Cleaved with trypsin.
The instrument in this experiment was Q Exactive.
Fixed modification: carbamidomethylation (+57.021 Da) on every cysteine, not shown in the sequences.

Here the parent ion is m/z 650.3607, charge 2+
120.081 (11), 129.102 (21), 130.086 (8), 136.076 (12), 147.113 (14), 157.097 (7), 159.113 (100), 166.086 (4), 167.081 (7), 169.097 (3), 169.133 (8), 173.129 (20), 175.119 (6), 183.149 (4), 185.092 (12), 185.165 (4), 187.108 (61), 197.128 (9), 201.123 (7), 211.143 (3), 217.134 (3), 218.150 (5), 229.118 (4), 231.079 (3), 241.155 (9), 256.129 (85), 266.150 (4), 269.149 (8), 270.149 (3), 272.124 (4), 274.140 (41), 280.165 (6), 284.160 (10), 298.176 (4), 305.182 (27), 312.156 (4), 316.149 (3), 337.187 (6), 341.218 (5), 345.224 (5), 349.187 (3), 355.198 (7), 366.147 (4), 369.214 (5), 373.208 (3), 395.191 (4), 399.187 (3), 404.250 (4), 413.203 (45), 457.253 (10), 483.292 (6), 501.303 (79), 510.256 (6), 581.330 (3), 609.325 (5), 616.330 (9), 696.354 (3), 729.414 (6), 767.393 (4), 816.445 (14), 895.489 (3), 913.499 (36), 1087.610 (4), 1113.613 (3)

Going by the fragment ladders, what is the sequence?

Converting the precursor at m/z 650.3607 (2+) to neutral mass gives 1298.707 Da.

y series from the C-terminal end, starting value H2O + H+ (19.018):
y1 147.113: +128.095 = K
y2 218.150: +71.037 = A
y3 305.182: +87.032 = S
y4 404.250: +99.068 = V
y5 501.303: +97.053 = P
y6 616.330: +115.027 = D
y7 729.414: +113.084 = L/I
y8 816.445: +87.031 = S
y9 913.499: +97.054 = P
y11 1113.613: +200.114 = a mass that would fit L/I + S, or T + V
Taking the last y ion from MH+ leaves 186.10 = a mass that would fit S + V

b series | from N-terminus | start H+ (1.007):
b2 187.108: +186.101 = a mass that would fit S + V
b3 274.140: +87.032 = S

b 274.140 plus y 913.499 differs from the neutral mass plus two protons by 113.08 = L/I

These steps get as far as [gap 186.101]SLPSLDPVSAK, leaving the gaps open. Mass does not tell L from I, so L stands for either.

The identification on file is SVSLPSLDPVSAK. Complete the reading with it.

- SV: calculated 186.100, observed 186.101
Its calculated mass is 1298.708 Da, and the precursor gives 1298.707.

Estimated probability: 99%
Fragment annotation:
| m/z | ion |
|---|---|
| 147.113 | y1 +K |
| 218.150 | y2 +A |
| 305.182 | y3 +S |
| 404.250 | y4 +V |
| 501.303 | y5 +P |
| 616.330 | y6 +D |
| 729.414 | y7 +L |
| 816.445 | y8 +S |
| 913.499 | y9 +P |
| 457.253 | y9++ |
| 1113.613 | y11 +SL |
| 187.108 | b2 +SV |
| 274.140 | b3 +S |
| 129.102 | y1-H2O |
| 130.086 | y1-NH3 |
| 201.123 | y2-NH3 |
| 483.292 | y5-H2O |
| 895.489 | y9-H2O |
| 169.097 | b2-H2O |
| 256.129 | b3-H2O |
| 369.214 | b4-H2O |
| 159.113 | a2 |
| 157.097 | internal PS-CO |
| 167.081 | internal PS-H2O |
| 169.133 | internal PV-CO |
| 183.149 | internal LP-CO |
| 185.092 | internal PS |
| 197.128 | internal PV |
| 211.143 | internal LP |
| 229.118 | internal LD |
| 266.150 | internal PVS-H2O |
| 280.165 | internal SLP-H2O |
| 284.160 | internal PVS |
| 298.176 | internal SLP |
| 312.156 | internal DPV |
| 316.149 | internal SLD |
| 355.198 | internal PVSA |
| 399.187 | internal DPVS |
| 413.203 | internal PSLD |
| 510.256 | internal PSLDP |
| 609.325 | internal PSLDPV |